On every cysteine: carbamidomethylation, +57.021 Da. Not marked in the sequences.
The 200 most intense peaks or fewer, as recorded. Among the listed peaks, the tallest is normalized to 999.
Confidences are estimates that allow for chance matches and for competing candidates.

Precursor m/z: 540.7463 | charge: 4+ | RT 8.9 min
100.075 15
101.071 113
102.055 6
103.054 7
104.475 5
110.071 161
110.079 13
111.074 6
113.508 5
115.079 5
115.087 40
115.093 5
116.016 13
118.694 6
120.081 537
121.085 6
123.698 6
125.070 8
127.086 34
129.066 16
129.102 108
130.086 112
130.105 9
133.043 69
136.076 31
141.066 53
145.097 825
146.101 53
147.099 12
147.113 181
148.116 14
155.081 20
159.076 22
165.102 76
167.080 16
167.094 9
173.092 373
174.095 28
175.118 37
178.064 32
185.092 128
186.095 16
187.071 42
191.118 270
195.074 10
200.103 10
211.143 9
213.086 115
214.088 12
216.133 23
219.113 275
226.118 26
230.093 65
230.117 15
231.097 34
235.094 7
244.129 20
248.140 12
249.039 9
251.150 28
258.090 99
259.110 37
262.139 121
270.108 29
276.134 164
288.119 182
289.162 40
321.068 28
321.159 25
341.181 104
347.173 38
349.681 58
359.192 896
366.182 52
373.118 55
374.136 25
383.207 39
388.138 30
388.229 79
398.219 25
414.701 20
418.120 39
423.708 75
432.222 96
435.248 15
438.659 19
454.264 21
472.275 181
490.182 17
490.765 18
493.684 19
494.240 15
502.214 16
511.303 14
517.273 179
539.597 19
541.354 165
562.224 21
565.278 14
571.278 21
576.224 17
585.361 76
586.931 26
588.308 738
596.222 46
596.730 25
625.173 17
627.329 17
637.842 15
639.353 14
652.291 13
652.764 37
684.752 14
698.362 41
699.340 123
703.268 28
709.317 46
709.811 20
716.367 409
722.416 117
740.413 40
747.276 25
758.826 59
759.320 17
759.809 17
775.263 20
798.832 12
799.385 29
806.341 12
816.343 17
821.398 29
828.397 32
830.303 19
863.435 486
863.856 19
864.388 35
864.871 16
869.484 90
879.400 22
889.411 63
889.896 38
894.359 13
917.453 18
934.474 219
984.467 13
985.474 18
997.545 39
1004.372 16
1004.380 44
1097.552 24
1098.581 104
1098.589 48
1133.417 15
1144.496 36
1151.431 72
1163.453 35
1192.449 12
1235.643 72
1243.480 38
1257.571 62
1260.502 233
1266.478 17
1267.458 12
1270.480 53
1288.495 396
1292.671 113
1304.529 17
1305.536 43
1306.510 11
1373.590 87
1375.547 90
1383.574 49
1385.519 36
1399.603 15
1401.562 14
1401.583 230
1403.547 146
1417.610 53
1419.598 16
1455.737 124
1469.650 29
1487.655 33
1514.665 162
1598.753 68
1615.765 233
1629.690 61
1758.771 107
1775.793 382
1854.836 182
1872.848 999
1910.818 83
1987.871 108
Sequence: TADPCCYGHTQFHLLPDK
Confidence in the match: 0.99
Runners-up: nothing close
PTMs: only the fixed ones
Formula: C94H138N26O29S2
Monoisotopic mass: 2158.9564 Da
Mass error: -0.2 ppm
Share of listed intensity explained: 51%
Bonds covered: 16 of 17
Precursor neutral mass: 2158.956 Da
Residues the ladder does not order: T1-A2
Ions assigned: y15 (1872.848), y3 (359.192), a2 (145.097), imm. F (120.081), y14 (1775.793), b2 (173.092), y13 (1615.765), b3 (288.119), y15-H2O (1854.836), y4 (472.275), y1 (147.113), internal-QF (276.134), imm. H (110.071), internal-DP-CO (185.092), y12 (1455.737), y2 (262.139), y6 (722.416), internal-DP (213.086), imm. Q (101.071), y11 (1292.671), y1-NH3 (130.086), y1-H2O (129.102), y16 (1987.871), y14-NH3 (1758.771), y3-H2O (341.181), internal-PC (258.090), y7 (869.484), y5 (585.361), y10 (1235.643), imm. C(cam) (133.043), internal-PC-CO (230.093), internal-DPC (373.118), a2 iso1 (146.101), y9 (1098.589), internal-AD (187.071), internal-PCC (418.120), y8 (997.545), imm. Y (136.076), b3-H2O (270.108), y13-H2O(2+) (799.385), b2 iso1 (174.095), internal-CC (321.068), internal-HL (251.150), internal-FHL (398.219), internal-AD-CO (159.076), y14-H2O(2+) (879.400), y4-H2O (454.264), b2-H2O (155.081), y2-H2O (244.129), internal-PCCYGH (775.263), y8-NH3(2+) (490.765), internal-DP-CO iso1 (186.095), y7(2+) (435.248), internal-FHLL (511.303), y1 iso1 (148.116), internal-QF-CO (248.140), internal-DP iso1 (214.088), internal-LP (211.143), y1-H2O iso1 (130.105), imm. H iso1 (111.074), imm. F iso1 (121.085)

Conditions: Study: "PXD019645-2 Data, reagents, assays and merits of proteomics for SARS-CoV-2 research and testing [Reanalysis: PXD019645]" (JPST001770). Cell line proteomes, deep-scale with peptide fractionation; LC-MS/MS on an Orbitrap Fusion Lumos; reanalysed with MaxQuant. Digestion of the proteins employed trypsin. The data come from Orbitrap Fusion Lumos.